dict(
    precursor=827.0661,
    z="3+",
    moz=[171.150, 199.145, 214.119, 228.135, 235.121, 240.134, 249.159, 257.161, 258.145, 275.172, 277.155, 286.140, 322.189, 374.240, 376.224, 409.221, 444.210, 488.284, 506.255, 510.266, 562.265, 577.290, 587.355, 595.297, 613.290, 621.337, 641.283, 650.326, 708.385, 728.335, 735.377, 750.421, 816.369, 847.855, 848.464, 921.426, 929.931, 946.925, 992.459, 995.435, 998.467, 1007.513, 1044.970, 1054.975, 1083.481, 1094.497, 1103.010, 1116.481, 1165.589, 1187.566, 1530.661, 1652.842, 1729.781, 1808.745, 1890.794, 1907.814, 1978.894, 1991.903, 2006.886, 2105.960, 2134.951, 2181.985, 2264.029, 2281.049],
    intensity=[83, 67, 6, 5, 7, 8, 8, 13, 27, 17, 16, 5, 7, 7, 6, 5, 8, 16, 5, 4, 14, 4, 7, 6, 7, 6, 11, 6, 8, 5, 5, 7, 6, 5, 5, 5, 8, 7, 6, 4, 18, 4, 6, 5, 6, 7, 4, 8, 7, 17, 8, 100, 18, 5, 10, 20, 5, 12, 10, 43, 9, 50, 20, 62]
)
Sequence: VVVGEHNLSQNDGTEQYVNVQK, carrying a sodium ion in place of a proton (+21.982 Da) at an undetermined site (0.90)
From protein: Chymotrypsin-like elastase family member 1 (Cela1, Q91X79)
Position in protein: 81-102
Measured neutral mass: 2478.176 Da
Fragment annotation:
ion	m/z
a2	171.150
b2	199.145
y20	2281.049
y19	2181.985
b19	2105.960
y2-NH3	258.145
y20-NH3	2264.029
b16	1729.781
y17^2	998.467
y10	1187.566
y2	275.172
y4	488.284
y2-H2O	257.161
b18	1991.903
y16^2	929.931
b17^2	946.925
y6	750.421
y3	374.240
y5	587.355
b20-NH3^2	1094.497
b6	621.337
internal VN	214.119
b19-NH3^2	1044.970
y14^2	816.369
b8	848.464
internal VGE	286.140
internal NL	228.135
y16-NH3^2	921.426
b7	735.377
y17-NH3	1978.894
b20^2	1103.010

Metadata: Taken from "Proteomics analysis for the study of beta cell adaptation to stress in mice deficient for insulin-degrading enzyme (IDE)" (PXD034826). Species of origin: Mus musculus. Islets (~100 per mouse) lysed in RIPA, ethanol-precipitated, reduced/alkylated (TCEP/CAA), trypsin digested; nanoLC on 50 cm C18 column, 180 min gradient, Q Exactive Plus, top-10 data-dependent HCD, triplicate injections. The sample: strain: NOD; material: pancreatic islets. Enzyme: trypsin. These are deconvoluted peaks, so an ion of higher charge, the precursor included, can appear at its 1+ m/z.